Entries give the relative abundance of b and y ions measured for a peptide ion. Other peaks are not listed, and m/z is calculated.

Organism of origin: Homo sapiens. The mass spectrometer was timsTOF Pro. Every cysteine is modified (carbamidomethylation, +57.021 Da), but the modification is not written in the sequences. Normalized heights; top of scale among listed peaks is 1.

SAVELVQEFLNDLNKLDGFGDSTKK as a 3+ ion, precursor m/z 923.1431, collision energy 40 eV
1085.04; 1.00 (y19 2+)
727.40; 0.63 (b7)
965.00; 0.57 (b17 2+)
1191.12; 0.57 (y21 2+)
1255.64; 0.49 (y22 2+)
956.49; 0.46 (y17 2+)
258.14; 0.45 (b3)
882.96; 0.44 (y16 2+)
500.27; 0.44 (b5)
635.34; 0.42 (y6)
826.42; 0.40 (y15 2+)
1305.18; 0.40 (y23 2+)
387.19; 0.36 (b4)
1134.58; 0.35 (y20 2+)
463.29; 0.34 (y4)
1021.02; 0.32 (y18 2+)
856.44; 0.27 (b8)
839.43; 0.16 (y8)
1067.54; 0.15 (y10)
599.34; 0.05 (b6)

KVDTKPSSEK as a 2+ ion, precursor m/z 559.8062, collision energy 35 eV
228.17; 1.00 (b2)
972.50; 0.95 (b9)
675.37; 0.91 (y6)
776.41; 0.79 (y7)
990.51; 0.54 (y9)
891.44; 0.49 (y8)
547.27; 0.26 (y5)

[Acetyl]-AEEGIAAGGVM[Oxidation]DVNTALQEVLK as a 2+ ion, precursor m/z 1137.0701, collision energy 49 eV
429.16; 1.00 (b4)
542.25; 0.55 (b5)
684.32; 0.37 (b7)
613.28; 0.37 (b6)
1376.71; 0.36 (y12)
488.31; 0.31 (y4)
372.14; 0.23 (b3)
1015.58; 0.23 (y9)
798.36; 0.22 (b9)
741.34; 0.19 (b8)
243.10; 0.18 (b2)
897.43; 0.18 (b10)
901.54; 0.17 (y8)
1660.86; 0.17 (y16)
729.45; 0.17 (y6)
1532.80; 0.15 (y14)
616.37; 0.15 (y5)
800.49; 0.14 (y7)
359.27; 0.14 (y3)
1589.82; 0.14 (y15)
1044.47; 0.13 (b11)
1114.65; 0.06 (y10)
1475.78; 0.06 (y13)
1473.65; 0.03 (b15)

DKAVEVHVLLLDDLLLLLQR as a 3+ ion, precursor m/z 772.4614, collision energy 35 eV
390.21; 1.00 (b7 2+)
894.02; 0.81 (b16 2+)
724.39; 0.71 (b13 2+)
496.28; 0.68 (b9 2+)
642.35; 0.64 (b6)
951.57; 0.60 (y16 2+)
666.88; 0.60 (b12 2+)
983.62; 0.60 (y8)
779.40; 0.58 (b7)
543.28; 0.58 (b5)
315.17; 0.56 (b3)
552.82; 0.55 (b10 2+)
755.51; 0.55 (y6)
1036.63; 0.54 (y18 2+)
780.94; 0.52 (b14 2+)
642.43; 0.50 (y5)
439.74; 0.46 (b8 2+)
609.37; 0.42 (b11 2+)
529.35; 0.35 (y4)
991.56; 0.32 (b9)
1211.74; 0.32 (y10)
868.60; 0.31 (y7)
878.47; 0.29 (b8)
837.48; 0.24 (b15 2+)
1098.65; 0.24 (y9)
303.18; 0.19 (y2)

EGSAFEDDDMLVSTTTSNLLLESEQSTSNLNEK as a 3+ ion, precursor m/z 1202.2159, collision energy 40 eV
503.28; 1.00 (y4)
1020.50; 0.88 (y9)
1198.10; 0.75 (y22 2+)
1004.00; 0.72 (y18 2+)
1149.54; 0.72 (y10)
621.25; 0.65 (b6)
1148.56; 0.65 (y21 2+)
704.36; 0.52 (y6)
892.44; 0.51 (y8)
1309.53; 0.50 (b12)
390.20; 0.47 (y3)
1236.57; 0.40 (y11)
736.28; 0.39 (b7)
1210.46; 0.34 (b11)
1478.70; 0.22 (y13)
805.41; 0.09 (y7)
1254.64; 0.08 (y23 2+)

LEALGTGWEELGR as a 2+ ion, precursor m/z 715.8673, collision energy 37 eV
314.17; 1.00 (b3)
846.41; 0.73 (y7)
1117.56; 0.41 (y10)
947.46; 0.32 (y8)
1188.60; 0.29 (y11)
1199.59; 0.22 (b11)
1004.48; 0.09 (y9)

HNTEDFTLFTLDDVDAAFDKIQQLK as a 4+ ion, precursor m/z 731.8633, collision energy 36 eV
482.20; 1.00 (b4)
845.34; 0.95 (b7)
859.95; 0.85 (y15 2+)
638.85; 0.82 (y11 2+)
745.90; 0.81 (y13 2+)
803.41; 0.75 (y14 2+)
910.48; 0.75 (y16 2+)
688.38; 0.68 (y12 2+)
872.52; 0.68 (y7)
516.31; 0.66 (y4)
1161.66; 0.65 (y10)
984.01; 0.61 (y17 2+)
757.49; 0.60 (y6)
629.40; 0.55 (y5)
958.43; 0.46 (b8)
1040.55; 0.37 (y18 2+)
1605.81; 0.34 (y14)
1090.63; 0.32 (y9)
1019.59; 0.26 (y8)
1105.49; 0.22 (b9)
744.29; 0.18 (b6)
597.23; 0.07 (b5)
1276.69; 0.07 (y11)

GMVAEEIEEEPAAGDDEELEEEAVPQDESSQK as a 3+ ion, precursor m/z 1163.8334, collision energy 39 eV
1187.01; 1.00 (y22 2+)
859.39; 0.91 (b8)
730.34; 0.76 (b7)
918.42; 0.75 (y8)
1316.06; 0.72 (y24 2+)
693.30; 0.70 (y6)
1117.47; 0.46 (b10)
1437.12; 0.46 (y26 2+)
988.43; 0.44 (b9)

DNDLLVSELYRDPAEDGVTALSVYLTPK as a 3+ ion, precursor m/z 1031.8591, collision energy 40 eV
807.46; 1.00 (y7)
1001.47; 0.95 (b18 2+)
571.27; 0.86 (b5)
244.17; 0.80 (y2)
1104.58; 0.79 (y20 2+)
621.36; 0.69 (y5)
345.10; 0.65 (b3)
1169.10; 0.64 (y21 2+)
830.94; 0.55 (y16 2+)
1052.00; 0.55 (b19 2+)
345.21; 0.55 (y3)
720.43; 0.43 (y6)
670.34; 0.42 (b6)
951.94; 0.42 (b17 2+)
920.55; 0.29 (y8)
1092.63; 0.24 (y10)

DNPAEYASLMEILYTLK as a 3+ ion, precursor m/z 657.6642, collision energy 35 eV
761.31; 1.00 (b7)
361.24; 0.93 (y3)
637.39; 0.93 (y5)
398.17; 0.89 (b4)
690.27; 0.88 (b6)
879.52; 0.82 (y7)
527.21; 0.63 (b5)
750.48; 0.60 (y6)
848.34; 0.58 (b8)
1010.56; 0.47 (y8)
524.31; 0.39 (y4)

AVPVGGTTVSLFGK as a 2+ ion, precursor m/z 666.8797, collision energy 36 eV
351.20; 1.00 (y3)
582.32; 0.99 (b7)
966.53; 0.94 (y10)
464.29; 0.85 (y4)
424.26; 0.76 (b5)
1065.59; 0.74 (y11)
551.32; 0.66 (y5)
751.43; 0.62 (y7)
1162.65; 0.56 (y12)
204.13; 0.52 (y2)
650.39; 0.51 (y6)
852.48; 0.37 (y8)
909.50; 0.36 (y9)

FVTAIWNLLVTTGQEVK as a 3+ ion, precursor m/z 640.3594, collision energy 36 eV
832.44; 1.00 (b7)
348.19; 0.97 (b3)
375.22; 0.89 (y3)
560.30; 0.58 (y5)
419.23; 0.57 (b4)
762.40; 0.54 (y7)
532.31; 0.50 (b5)
694.38; 0.50 (y12 2+)
661.35; 0.41 (y6)
945.52; 0.39 (b8)
861.47; 0.36 (y8)
718.39; 0.26 (b6)